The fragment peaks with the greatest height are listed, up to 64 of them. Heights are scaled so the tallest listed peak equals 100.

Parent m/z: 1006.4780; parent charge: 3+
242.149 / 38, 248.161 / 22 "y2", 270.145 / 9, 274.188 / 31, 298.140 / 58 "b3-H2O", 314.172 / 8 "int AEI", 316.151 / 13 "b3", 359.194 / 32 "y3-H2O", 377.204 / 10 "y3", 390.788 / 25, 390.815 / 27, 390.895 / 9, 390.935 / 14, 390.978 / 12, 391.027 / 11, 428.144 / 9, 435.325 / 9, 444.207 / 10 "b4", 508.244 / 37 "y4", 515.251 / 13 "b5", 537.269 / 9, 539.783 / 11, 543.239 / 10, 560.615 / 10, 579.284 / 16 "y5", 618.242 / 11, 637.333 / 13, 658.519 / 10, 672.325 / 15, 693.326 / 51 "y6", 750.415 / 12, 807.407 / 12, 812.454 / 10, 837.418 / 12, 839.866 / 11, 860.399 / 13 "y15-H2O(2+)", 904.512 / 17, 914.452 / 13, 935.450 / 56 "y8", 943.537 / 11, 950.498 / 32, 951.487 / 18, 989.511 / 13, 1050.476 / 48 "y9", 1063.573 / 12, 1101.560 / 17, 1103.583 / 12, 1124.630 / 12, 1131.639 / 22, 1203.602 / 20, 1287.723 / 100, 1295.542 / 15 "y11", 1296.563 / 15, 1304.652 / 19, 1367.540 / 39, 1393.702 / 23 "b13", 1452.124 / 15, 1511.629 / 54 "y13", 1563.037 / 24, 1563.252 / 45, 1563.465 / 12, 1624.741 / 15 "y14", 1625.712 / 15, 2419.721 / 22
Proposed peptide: DSLQAEIDSIHALLSENMDEINAMETK
P(correct): 0.99
Other possibilities: -
Modified residues: none
Chemical formula: C125H205N33O49S2
Error: +3.9 ppm
Matched intensity: 37%
Bond coverage: 13 of 26
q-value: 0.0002

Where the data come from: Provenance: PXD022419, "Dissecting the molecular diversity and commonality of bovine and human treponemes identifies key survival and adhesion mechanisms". Conditions of this sample: organism: Treponema phagedenis; material: cell pellet. Digestion of the proteins employed trypsin. The instrument was Q Exactive.